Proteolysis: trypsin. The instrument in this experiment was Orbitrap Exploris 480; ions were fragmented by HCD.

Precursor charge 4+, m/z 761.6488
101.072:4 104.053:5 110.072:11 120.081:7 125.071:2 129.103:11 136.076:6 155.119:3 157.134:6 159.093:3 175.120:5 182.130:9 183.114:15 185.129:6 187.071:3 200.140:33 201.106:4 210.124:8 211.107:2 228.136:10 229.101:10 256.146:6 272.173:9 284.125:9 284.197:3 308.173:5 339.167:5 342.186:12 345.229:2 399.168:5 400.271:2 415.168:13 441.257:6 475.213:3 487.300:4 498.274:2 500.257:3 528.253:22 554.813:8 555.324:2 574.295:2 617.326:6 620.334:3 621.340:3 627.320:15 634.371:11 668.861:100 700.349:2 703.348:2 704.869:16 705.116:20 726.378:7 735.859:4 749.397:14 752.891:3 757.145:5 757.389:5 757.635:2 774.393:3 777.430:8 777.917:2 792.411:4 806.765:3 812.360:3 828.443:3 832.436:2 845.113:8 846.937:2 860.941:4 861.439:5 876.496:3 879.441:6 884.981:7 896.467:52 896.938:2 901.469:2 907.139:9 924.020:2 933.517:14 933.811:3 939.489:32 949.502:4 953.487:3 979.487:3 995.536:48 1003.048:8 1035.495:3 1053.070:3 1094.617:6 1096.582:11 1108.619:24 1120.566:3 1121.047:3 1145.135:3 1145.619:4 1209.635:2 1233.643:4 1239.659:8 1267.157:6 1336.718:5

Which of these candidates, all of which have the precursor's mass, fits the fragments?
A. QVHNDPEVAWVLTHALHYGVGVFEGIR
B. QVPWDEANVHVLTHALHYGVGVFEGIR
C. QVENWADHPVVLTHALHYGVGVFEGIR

Selected: B, QVPWDEANVHVLTHALHYGVGVFEGIR. The b and y ion matches total 14 for A, 21 for B and 15 for C.

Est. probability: 0.99
Explained peaks: 200.140 a2, 939.489 y25+++, 705.116 y25++++ M+1, 704.869 y25++++, 933.517 y9, 110.072 immonium H, 1096.582 y10, 228.136 b2, 907.139 y24+++, 1003.048 y18++, 210.124 b2-H2O, 845.113 y23+++, 777.430 y7, 884.981 y16++, 120.081 immonium F, 136.076 immonium Y, 617.326 y11++, 1267.157 y23++, 757.389 parent-NH3++++, 399.168 int(PWD), 175.120 y1, 757.145 parent-H2O++++, 1233.643 y11, 101.072 a1, 621.340 y5, 806.765 y22+++, 159.093 immonium W, 828.443 y15++, 1145.135 y21++, 876.496 y8, 345.229 y3, 1209.635 y22++, 757.635 parent-NH3++++ M+1, 211.107 b2-NH3, 777.917 y14++